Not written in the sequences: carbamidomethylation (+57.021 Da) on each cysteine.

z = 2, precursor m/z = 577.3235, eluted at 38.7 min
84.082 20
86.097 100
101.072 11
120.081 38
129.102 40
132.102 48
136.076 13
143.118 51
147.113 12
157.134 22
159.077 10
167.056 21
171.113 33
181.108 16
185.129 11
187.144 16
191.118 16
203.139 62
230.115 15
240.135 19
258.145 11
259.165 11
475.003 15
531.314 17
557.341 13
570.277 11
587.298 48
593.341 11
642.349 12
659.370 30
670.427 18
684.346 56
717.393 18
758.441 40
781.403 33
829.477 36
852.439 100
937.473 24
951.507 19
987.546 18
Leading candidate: KALNCPPAVAL (secure)
Chemical formula: C51H88N14O14S
Calculated mass: 1152.6325 Da
Precursor error: -0.1 ppm
Matched intensity: 54%
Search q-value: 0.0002
Protein: Mitochondrial thiamine pyrophosphate carrier 1 (MIR1, Q5AP79)
Location: 297-307
Species: Candida albicans
Precursor neutral mass: 1152.632 Da
Order not fixed by the main ion series: K1-C5
Fragment annotation: {"imm. L/I": 86.097, "b8": 852.439, "y2": 203.139, "b6": 684.346, "internal AV-CO": 143.118, "b5": 587.298, "y1": 132.102, "internal AV": 171.113, "b7": 781.403, "y9-NH3": 937.473, "imm. K-NH3": 84.082, "b9": 951.507, "y2-H2O": 185.129}

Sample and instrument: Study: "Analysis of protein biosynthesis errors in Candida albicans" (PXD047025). Taxon: Candida albicans. Digest: trypsin. Mass spectrometer: Q Exactive.